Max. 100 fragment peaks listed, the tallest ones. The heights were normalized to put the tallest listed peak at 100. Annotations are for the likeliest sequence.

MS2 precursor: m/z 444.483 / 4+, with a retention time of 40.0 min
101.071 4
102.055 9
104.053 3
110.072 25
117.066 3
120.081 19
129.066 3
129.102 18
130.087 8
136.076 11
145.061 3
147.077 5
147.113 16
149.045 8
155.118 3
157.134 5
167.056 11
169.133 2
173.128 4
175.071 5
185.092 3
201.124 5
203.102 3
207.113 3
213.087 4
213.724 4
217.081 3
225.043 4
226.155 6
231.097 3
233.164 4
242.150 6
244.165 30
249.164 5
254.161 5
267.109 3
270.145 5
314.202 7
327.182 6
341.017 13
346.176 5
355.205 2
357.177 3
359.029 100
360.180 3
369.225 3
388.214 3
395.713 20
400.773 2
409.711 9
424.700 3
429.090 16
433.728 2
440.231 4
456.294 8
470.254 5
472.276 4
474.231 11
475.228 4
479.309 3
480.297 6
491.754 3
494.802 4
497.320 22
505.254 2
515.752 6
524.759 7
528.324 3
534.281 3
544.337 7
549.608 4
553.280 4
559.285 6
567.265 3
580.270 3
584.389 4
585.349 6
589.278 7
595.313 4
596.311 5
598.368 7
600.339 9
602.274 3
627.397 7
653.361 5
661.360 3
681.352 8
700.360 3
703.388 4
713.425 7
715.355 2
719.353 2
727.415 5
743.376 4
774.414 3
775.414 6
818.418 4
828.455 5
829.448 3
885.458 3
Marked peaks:
immonium E: 102.055
immonium M: 104.053
immonium H: 110.072
immonium F: 120.081
y1-18: 129.102
y1-17: 130.087
y1: 147.113
y2-18: 226.155
y2: 244.165
y4^2: 249.164
y6-18^2: 355.205
b6^2: 409.711
prec-17^4: 440.231
y8-18^2: 470.254
b7^2: 474.231
y4-18: 479.309
y4-17: 480.297
y4: 497.320
b8-18^2: 515.752
b8^2: 524.759
b4: 534.281
y13^3: 559.285
b9-18^2: 580.270
b9^2: 589.278
y5: 598.368
a5: 653.361
b5: 681.352
y6: 727.415
b6: 818.418
y7: 828.455
Peptide: VMRFFHETETPRPK
P(correct): 0.99
Lower-ranked matches: none found
Molecular formula: C80H123N23O21S | Calculated monoisotopic mass: 1773.8985 Da | Intensity explained: 38% | Protein: NADH dehydrogenase [ubiquinone] 1 alpha subcomplex subunit 6 (Ndufa6, Q9CQZ5) | Protein's organism: Mus musculus | Precursor neutral mass: 1773.903 Da | Peptide ends: one end was not made by the enzyme

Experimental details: Sample organism: Mus musculus. The sample: strain: C57BL/10J; extract: SDS lysate, MED FASP LysC and trypsin digest. The digestion used trypsin. How were the spectra acquired? On Q Exactive HF, using HCD.